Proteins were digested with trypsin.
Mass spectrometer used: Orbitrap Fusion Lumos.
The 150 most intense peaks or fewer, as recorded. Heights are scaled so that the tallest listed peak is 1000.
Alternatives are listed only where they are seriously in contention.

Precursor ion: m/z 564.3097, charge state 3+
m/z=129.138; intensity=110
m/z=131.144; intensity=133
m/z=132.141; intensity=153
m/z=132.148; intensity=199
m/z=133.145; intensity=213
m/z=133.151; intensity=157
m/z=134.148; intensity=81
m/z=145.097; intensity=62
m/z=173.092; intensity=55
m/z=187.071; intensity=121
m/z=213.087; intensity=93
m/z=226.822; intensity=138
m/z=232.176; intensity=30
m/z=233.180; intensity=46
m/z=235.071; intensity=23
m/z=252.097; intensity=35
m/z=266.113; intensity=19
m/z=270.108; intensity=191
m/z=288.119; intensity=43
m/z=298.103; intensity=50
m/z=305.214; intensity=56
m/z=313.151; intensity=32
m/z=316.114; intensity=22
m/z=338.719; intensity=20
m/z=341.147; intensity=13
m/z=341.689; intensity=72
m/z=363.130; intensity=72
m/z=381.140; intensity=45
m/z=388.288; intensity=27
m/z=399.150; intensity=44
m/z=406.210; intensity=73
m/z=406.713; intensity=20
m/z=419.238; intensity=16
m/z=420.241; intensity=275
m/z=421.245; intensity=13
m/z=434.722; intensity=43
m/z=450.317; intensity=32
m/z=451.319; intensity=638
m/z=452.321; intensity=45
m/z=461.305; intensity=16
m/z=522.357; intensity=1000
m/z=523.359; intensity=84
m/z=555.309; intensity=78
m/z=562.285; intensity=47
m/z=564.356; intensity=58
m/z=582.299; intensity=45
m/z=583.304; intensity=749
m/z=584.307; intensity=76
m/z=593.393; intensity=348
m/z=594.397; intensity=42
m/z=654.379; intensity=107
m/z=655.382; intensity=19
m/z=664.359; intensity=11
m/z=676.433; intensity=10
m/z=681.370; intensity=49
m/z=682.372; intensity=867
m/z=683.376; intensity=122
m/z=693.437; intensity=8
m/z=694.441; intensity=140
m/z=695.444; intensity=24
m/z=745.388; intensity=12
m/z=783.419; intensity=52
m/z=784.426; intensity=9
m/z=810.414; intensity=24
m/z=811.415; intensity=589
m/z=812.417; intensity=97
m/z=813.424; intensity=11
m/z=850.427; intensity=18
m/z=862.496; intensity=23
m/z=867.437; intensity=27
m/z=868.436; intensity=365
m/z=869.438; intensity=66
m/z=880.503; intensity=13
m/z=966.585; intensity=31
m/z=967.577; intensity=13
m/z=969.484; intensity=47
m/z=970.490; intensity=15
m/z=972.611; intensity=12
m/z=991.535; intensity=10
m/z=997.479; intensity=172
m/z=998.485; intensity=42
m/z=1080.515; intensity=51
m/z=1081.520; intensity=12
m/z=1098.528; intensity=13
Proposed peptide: [+304.2071]-DYVEGETAAK[+304.2071] (prob. 99%)
Calculated monoisotopic mass: 1689.9071 Da; Intensity explained: 87%; Bond coverage: 9 of 9; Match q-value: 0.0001; Order taken from the database: none
Peak labels: 522.36: y2, 682.37: b3, 583.30: b2, 451.32: y1, 811.42: b4, 868.44: b5, 593.39: y3, 420.24: b1, 133.15: reporter ion, 132.15: reporter ion, 270.11: internal GET-H2O, 997.48: b6, 133.15: reporter ion, 132.14: reporter ion, 694.44: y4, 131.14: reporter ion, 683.38: b3+i, 187.07: internal EG, 129.14: reporter ion, 654.38: a3, 812.42: b4+i, 523.36: y2+i, 134.15: reporter ion, 555.31: a2, 584.31: b2+i, 869.44: b5+i, 145.10: internal TA-CO, 305.21: whole tag, 173.09: internal TA, 783.42: a4, 1080.52: b7-H2O, 298.10: internal EGE-H2O, 969.48: a6, 452.32: y1+i, 288.12: internal GET, 998.49: b6+i, 594.40: y3+i, 695.44: y4+i, 862.50: y6-H2O, 316.11: internal EGE, 338.72: y4-H2O^2, 655.38: a3+i, 850.43: b5-H2O, 970.49: a6+i, 880.50: y6, 1098.53: b7, 421.25: b1+i, 1081.52: b7-H2O+i, 813.42: b4+2i, 664.36: b3-H2O, 676.43: y4-H2O, 991.54: y7-H2O, 784.43: a4+i